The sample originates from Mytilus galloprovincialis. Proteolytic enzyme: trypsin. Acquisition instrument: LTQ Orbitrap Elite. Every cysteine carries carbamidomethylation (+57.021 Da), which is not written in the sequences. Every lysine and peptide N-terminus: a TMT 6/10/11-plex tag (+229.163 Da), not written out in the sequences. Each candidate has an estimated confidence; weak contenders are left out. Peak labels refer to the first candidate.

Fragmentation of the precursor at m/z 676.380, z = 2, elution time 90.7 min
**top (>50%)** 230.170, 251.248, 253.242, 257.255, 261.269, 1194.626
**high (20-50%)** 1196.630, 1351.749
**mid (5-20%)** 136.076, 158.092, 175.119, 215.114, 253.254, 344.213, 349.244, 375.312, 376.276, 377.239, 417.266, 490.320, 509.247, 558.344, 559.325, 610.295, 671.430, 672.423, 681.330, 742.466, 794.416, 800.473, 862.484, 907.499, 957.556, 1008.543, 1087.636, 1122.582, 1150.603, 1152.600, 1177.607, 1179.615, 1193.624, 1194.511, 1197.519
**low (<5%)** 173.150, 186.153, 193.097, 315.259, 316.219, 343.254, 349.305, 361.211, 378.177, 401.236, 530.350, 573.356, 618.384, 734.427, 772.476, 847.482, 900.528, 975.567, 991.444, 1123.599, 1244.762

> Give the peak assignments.
m/z 175.119: y1 +R
m/z 509.247: y5
m/z 610.295: y6 +T
m/z 681.330: y7 +A
m/z 794.416: y8 +L
m/z 907.499: y9 +I
m/z 1008.543: y10 +T
m/z 344.213: b1 +N
m/z 558.344: b3 +TI
m/z 671.430: b4 +L
m/z 742.466: b5 +A
m/z 900.528: b7 +TG
m/z 957.556: b8 +G
m/z 158.092: y1-NH3
m/z 215.114: y2-NH3
m/z 378.177: y3-NH3
m/z 316.219: a1
m/z 417.266: a2
m/z 530.350: a3
m/z 1351.749: prec
m/z 136.076: imm. Y
m/z 230.170: cleaved tag

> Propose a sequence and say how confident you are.
NTILATGGYGR (0.99)

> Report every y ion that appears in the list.
y1, y5, y6, y7, y8, y9 and y10.

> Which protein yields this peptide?
Succinate dehydrogenase (Ubiquinone) flavoprotein subunit (MGAL_10B018239, A0A8B6D2H6), residues 254 to 264.

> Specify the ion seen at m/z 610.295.
The m/z 610.295 peak is y6, meaning the last 6 residues (TGGYGR), charge 1+.